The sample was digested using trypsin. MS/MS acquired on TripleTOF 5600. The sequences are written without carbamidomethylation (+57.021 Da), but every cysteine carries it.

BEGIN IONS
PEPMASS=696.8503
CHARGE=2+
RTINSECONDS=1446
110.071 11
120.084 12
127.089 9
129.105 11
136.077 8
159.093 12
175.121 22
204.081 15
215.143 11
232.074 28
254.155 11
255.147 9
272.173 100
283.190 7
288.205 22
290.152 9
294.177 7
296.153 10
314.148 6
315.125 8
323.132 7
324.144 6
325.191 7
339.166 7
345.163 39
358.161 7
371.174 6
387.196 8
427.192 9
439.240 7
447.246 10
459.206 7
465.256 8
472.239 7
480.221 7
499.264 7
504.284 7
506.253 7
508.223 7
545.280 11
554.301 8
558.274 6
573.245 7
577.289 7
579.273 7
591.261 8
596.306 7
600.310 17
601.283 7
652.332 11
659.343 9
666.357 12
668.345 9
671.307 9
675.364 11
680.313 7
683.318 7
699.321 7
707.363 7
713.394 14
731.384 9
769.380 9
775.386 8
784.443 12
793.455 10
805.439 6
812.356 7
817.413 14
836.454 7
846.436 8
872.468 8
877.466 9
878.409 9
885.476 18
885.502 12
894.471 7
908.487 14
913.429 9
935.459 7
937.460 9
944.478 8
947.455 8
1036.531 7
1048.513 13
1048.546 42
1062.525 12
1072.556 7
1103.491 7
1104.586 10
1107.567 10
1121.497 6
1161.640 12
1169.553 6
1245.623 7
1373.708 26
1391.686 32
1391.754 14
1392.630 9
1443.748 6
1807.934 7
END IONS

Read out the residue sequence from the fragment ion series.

Charge 2+ and m/z 696.8503 put the neutral mass of the precursor at 1391.686 Da.

Reading the y ions from the C-terminus, with water plus a proton (19.018) as the start:
y1 175.121: +156.103 = R
y2 272.173: +97.052 = P
y3 387.196: +115.023 = D
y(n) 600.310: +213.114 = a gap that fits G + R, or N + V (order open)
y(n) 713.394: +113.084 = L/I
y(n) 784.443: +71.049 = A
y(n) 885.476: +101.033 = T
y(n) 1048.546: +163.070 = Y
y(n) 1161.640: +113.094 = L/I
From the final y ion to the whole peptide (MH+): 231.05 = a gap that fits A + C(+57.02) (order open)

b series, reading in from the N-terminus, initial value a proton (1.007):
b2 232.074: +231.067 = a gap that fits A + C(+57.02) (order open)
b3 345.163: +113.089 = L/I
b4 508.223: +163.060 = Y
b6 680.313: +172.090 = a gap that fits A + T (order open)

Reading, N- to C-terminus: {231.067}LYTAL{213.114}DPR (unresolved stretches are given as masses). I and L are not distinguished.

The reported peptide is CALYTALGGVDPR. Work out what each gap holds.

231.067 Da is C(+57.02)A, whose residues add up to 231.068.
213.114 Da is GGV, whose residues add up to 213.111.
The peptide's calculated mass is 1391.687 Da.

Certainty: firm
Fragment ions:
ion	m/z
immonium Y	136.077
y1	175.121
a2	204.081
b2	232.074
y2-NH3	255.147
y2	272.173
b3	345.163
y3	387.196
b4	508.223
b5-H2O	591.261
y6	600.310
b6	680.313
y7	713.394
b7-H2O	775.386
y8	784.443
y9	885.476
y10	1048.546
y11	1161.640